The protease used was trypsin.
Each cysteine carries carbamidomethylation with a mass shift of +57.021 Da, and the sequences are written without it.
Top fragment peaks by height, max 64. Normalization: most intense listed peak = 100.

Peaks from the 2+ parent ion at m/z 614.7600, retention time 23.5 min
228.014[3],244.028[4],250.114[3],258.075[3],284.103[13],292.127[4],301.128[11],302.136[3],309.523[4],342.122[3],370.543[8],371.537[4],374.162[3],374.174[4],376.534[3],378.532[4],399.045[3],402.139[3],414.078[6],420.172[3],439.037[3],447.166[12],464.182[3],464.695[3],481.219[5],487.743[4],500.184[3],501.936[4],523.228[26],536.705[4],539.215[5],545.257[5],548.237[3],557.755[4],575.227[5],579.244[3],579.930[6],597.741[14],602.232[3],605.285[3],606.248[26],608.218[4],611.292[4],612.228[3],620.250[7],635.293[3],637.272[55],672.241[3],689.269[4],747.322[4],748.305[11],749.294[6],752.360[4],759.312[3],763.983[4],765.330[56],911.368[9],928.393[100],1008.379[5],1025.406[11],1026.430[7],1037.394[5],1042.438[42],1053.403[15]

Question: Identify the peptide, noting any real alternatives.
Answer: WNYQNSTCR
Match confidence: very high

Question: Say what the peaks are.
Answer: b2-NH3 284.10; int(YQ) 292.13; b2 301.13; y6-H2O++ 374.16; b3-NH3 447.17; y7++ 464.70; y4 523.23; b4-NH3 575.23; precursor-NH3++ 606.25; y5-NH3 620.25; y5 637.27; b5-NH3 689.27; y6-H2O 747.32; y6-NH3 748.31; y6 765.33; y7-NH3 911.37; y7 928.39; y8-NH3 1025.41; y8 1042.44